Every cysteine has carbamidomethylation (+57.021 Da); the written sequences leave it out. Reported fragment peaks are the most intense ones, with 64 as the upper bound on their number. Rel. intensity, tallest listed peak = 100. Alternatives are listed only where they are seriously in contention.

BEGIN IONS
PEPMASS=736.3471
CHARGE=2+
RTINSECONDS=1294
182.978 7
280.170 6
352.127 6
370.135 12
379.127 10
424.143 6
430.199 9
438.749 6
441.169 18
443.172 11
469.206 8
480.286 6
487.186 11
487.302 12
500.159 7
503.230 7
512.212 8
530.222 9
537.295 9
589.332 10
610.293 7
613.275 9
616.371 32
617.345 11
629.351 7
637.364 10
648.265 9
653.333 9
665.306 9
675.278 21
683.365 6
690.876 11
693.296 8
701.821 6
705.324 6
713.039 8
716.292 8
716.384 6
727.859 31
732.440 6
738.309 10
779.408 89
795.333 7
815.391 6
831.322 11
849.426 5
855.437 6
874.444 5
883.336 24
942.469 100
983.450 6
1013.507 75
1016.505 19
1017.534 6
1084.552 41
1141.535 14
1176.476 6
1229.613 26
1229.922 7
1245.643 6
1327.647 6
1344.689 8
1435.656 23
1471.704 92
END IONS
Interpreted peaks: 487.302 = y4, 779.408 = y6, 942.469 = y7, 1013.507 = y8, 1084.552 = y9, 530.222 = b6, 693.296 = b7, 370.135 = b4-H2O, 441.169 = b5-H2O, 512.212 = b6-H2O, 675.278 = b7-H2O
Rank 1: ENSGAAYYEQLAR
Confidence: 0.90
Other candidates: n/a
Mods: none
Chemical formula: C63H94N18O23
Precursor error: +3.9 ppm
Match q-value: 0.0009
Precursor neutral mass: 1470.680 Da
Order not shown by the fragments: E1-G4, Y8-E9, Q10-R13

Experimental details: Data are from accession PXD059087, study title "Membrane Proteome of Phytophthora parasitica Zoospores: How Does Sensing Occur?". Taxon: Phytophthora nicotianae. Experimental condition: material: zoospore flagella membrane fraction; time: zoospore stage; medium: V8 liquid medium, then 2% water agar for 7 days, zoospores released in water; extract: membrane-enriched (Mem-PER), SDS-PAGE gel band in-gel tryptic digest. Protein digestion was performed with trypsin. These spectra were measured on timsTOF Pro.